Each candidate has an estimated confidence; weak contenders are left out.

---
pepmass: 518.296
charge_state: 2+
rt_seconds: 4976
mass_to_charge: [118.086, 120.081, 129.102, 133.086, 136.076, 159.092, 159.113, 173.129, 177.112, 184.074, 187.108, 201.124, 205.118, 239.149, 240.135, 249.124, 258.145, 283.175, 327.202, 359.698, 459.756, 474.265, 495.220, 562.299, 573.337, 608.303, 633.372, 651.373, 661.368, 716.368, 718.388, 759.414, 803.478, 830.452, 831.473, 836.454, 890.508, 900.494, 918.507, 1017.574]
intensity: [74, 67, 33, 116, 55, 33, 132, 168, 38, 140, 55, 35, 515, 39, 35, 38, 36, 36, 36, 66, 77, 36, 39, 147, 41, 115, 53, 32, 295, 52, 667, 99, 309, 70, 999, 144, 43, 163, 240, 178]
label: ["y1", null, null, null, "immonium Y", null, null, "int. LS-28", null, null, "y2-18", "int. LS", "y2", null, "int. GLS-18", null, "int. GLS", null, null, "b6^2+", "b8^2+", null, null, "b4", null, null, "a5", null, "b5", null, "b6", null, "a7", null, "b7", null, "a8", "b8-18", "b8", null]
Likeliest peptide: REYIVGLSV
Confidence in the match: almost certain, 99%
Observed mass: 1034.577 Da

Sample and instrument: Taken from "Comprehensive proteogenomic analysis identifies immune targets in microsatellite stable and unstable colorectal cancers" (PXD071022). Sample source (organism): Homo sapiens. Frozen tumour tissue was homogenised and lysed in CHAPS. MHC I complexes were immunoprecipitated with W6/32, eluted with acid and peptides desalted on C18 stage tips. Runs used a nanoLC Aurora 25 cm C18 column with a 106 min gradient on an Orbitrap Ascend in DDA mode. The sample: material: primary tumor tissue (large intestine); clinical group: mucinous adenocarcinoma; extract: HLA class I peptides (W6/32 immunoprecipitation). Prep note: protease digestion skipped. The mass spectrometer was Orbitrap Ascend.